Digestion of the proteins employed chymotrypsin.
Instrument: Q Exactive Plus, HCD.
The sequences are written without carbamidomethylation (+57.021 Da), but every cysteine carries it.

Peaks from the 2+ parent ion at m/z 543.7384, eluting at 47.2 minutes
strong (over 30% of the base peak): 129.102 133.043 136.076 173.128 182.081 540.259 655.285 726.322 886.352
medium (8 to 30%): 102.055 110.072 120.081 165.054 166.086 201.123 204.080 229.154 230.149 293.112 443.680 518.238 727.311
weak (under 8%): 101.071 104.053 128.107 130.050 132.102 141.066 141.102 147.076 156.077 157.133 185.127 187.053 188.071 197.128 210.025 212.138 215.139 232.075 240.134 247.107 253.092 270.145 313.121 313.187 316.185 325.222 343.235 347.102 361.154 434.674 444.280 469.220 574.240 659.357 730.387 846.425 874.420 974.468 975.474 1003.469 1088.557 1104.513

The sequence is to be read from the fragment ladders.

Taking the precursor at m/z 543.7384 with its charge of 2+, we get a neutral mass of 1085.462 Da.

y ions read from the C-terminal end; the starting point is water plus a proton (19.018):
y1 182.081: +163.063 = Y
y2 313.121: +131.040 = M
y3 469.220: +156.099 = R
y4 540.259: +71.039 = A
y5 655.285: +115.026 = D
y6 726.322: +71.037 = A
y7 886.352: +160.030 = C(+57.02)
From the last y ion up to MH+: 200.12 = possibly L/I + S, or T + V (order not shown)

In the b series, reading runs from the N-terminus and begins at a proton (1.007):
b2 201.123: +200.116 = possibly L/I + S, or T + V (order not shown)
b3 361.154: +160.031 = C(+57.02)

That gives <gap 200.116>CADARMY; these steps do not settle the rest.

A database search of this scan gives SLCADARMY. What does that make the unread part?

SL weighs 200.116, for the gap of 200.116.
Calculated mass 1085.463 Da; observed 1085.462 Da.

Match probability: 99%
Labelled peaks:
  104.053 immonium M
  133.043 immonium C(cam)
  136.076 immonium Y
  173.128 a2
  182.081 y1
  201.123 b2
  204.080 int CA-CO
  232.075 int CA
  313.121 y2
  347.102 int CAD
  361.154 b3
  434.674 y7-H2O^2
  443.680 y7^2
  469.220 y3
  540.259 y4
  655.285 y5
  726.322 y6
  886.352 y7